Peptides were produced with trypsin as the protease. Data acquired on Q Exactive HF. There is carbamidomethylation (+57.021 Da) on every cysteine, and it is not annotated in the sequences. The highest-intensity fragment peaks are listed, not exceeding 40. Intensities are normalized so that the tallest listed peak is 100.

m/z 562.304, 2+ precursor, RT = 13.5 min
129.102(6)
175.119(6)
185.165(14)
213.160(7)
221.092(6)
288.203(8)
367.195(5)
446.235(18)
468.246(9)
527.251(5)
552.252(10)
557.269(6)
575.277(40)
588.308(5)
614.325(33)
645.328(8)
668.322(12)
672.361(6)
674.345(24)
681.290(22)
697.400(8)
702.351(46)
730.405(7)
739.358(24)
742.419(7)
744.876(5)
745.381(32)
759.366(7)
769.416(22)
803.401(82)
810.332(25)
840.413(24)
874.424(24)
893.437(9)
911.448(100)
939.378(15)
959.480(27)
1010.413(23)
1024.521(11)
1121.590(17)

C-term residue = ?
That is lysine (K).

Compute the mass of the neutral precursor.
Neutral mass = 2 × (m/z − 1.00728) = 1122.593 Da.

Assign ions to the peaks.
y3+: 367.195
y4+: 468.246
y6+: 668.322
y7+: 739.358
y8+: 840.413
y9+: 911.448
y10+: 1024.521
b2+: 213.160
y1-H2O+: 129.102
y9-H2O+: 893.437
b10-H2O+: 959.480
a2+: 185.165

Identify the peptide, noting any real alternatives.
VIATAAETYGK
Confidence: firm, 99%